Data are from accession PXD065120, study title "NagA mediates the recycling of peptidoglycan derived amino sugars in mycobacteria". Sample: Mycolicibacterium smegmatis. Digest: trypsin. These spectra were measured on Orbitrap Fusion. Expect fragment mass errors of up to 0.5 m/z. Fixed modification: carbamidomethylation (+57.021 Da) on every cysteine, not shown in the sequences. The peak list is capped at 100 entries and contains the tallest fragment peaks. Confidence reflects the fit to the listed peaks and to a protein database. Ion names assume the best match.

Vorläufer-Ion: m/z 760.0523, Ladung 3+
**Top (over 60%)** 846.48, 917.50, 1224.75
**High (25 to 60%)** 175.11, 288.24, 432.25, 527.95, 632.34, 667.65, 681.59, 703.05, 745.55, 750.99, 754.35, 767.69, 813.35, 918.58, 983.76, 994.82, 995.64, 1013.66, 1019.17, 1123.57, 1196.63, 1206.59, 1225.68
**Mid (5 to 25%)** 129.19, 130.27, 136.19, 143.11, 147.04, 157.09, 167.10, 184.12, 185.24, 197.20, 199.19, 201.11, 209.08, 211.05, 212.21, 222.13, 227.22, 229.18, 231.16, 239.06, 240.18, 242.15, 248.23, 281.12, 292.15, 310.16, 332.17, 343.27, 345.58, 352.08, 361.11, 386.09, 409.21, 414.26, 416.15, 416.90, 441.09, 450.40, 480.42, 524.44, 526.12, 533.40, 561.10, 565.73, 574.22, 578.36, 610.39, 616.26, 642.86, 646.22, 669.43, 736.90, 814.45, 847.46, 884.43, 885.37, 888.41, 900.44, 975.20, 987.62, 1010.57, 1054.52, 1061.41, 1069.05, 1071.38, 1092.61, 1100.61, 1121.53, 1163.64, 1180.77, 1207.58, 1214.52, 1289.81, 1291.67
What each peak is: y1 (175.11), y3 (361.11), y4 (432.25), y5^2 (281.12), y6 (632.34), y7 (745.55), y8 (846.48), y9 (917.50), y10 (1054.52), y10^2 (527.95), y11^2 (578.36), y12^2 (642.86), y18^2 (983.76), y19^2 (1019.17), b2 (143.11), b3 (242.15), b7 (669.43), b11 (1123.57), b12 (1224.75), b13^2 (681.59), b15^2 (767.69), y9-17 (900.44), y4-18 or a5 (414.26), precursor-18^3 (754.35), y8 13C (847.46), y9 13C (918.58), b12 13C (1225.68)
Call: AAVAEARPLDETHATLAEAGER
Reliability: very strong, 99%
Other contenders: none
Mods: none
Chemical formula: C95H156N30O35
Calculated mass: 2277.1349 Da
Precursor error: +0.1 ppm
Explained intensity: 45%
Bonds covered: 15 of 21
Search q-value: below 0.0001
Source protein: SUF system FeS assembly protein (MSMEI_3047, I7G8I2)